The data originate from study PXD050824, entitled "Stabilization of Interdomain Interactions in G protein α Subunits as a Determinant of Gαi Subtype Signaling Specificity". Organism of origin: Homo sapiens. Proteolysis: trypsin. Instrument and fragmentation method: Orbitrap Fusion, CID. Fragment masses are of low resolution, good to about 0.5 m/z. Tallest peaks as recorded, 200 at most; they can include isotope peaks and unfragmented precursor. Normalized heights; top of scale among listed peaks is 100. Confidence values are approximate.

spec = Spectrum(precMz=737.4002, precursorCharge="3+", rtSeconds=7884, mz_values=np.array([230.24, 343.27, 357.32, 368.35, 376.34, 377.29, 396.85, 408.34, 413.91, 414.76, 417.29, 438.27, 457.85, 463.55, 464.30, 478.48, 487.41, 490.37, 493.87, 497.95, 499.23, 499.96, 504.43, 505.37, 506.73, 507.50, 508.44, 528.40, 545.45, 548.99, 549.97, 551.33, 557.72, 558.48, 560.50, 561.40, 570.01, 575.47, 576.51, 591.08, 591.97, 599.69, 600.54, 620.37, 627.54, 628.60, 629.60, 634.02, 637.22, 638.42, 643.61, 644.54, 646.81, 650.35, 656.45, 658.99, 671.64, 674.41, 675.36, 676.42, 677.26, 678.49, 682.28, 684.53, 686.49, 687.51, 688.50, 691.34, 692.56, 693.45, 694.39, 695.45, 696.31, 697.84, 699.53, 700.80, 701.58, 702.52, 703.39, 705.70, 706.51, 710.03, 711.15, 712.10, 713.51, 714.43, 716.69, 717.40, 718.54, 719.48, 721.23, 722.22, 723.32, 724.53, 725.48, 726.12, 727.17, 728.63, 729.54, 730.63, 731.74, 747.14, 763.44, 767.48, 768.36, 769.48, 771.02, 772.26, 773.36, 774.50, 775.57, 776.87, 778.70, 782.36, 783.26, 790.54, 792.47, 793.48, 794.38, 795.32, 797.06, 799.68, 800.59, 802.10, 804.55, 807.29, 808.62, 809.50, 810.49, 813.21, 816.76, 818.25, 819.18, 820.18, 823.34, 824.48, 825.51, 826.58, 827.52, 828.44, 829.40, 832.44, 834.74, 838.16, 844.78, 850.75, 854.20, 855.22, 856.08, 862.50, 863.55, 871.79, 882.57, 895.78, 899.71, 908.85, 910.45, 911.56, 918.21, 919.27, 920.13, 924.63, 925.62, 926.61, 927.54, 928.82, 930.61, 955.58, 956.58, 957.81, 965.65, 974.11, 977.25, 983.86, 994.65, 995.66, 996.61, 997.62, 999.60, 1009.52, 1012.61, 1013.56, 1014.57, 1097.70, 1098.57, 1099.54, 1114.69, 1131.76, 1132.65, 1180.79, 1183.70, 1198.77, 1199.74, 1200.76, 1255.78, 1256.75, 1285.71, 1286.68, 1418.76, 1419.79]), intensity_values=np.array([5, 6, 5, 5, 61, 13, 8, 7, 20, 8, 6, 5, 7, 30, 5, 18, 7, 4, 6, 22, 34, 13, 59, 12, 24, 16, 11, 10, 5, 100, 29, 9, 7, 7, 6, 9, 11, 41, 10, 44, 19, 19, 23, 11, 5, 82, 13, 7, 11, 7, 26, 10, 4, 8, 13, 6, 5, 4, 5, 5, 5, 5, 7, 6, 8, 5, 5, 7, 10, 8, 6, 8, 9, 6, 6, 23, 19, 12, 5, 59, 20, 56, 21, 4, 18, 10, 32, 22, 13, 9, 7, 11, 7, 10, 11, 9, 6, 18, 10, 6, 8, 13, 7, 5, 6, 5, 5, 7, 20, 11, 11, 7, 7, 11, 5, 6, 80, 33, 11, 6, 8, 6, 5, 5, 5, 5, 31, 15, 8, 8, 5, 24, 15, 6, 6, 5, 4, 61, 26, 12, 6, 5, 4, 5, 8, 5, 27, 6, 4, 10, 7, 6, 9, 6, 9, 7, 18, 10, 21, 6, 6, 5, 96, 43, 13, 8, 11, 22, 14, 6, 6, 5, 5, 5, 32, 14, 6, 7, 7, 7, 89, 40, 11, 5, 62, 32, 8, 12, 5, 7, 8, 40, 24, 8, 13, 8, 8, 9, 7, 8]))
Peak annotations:
- 376.34: y1
- 377.29: y1 13C
- 478.48: y6++
- 487.41: y2-NH3
- 504.43: y2
- 505.37: y2 13C
- 528.40: b3
- 575.47: y3
- 576.51: y3 13C
- 591.08: b9-H2O++
- 628.60: b10++
- 643.61: y9++
- 656.45: b4
- 695.45: b5-H2O
- 710.03: b11++
- 713.51: b5
- 714.43: b5 13C
- 792.47: y5
- 793.48: y5 13C
- 808.62: b6-H2O
- 809.50: b6-H2O 13C
- 826.58: b6
- 827.52: b6 13C
- 854.20: b14++
- 918.21: b15++
- 925.62: b7
- 926.61: b7 13C
- 955.58: y6
- 956.58: y6 13C
- 994.65: y7-H2O or b8-H2O
- 1012.61: y7
- 1013.56: y7 13C
- 1198.77: b9
- 1199.74: b9 13C
- 1255.78: b10
- 1256.75: b10 13C
- 1285.71: y9
- 1418.76: b11
Best candidate: (tmt)-GQLQGIVSWGYGC(cam)AQK(tmt) (confidence 0.99)
Formula: C93[13C]8H158N24[15N]2O27S; Explained intensity: 42%; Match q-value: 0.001; Stretches of unproven order: G1-L3, S8-W9, G12-C13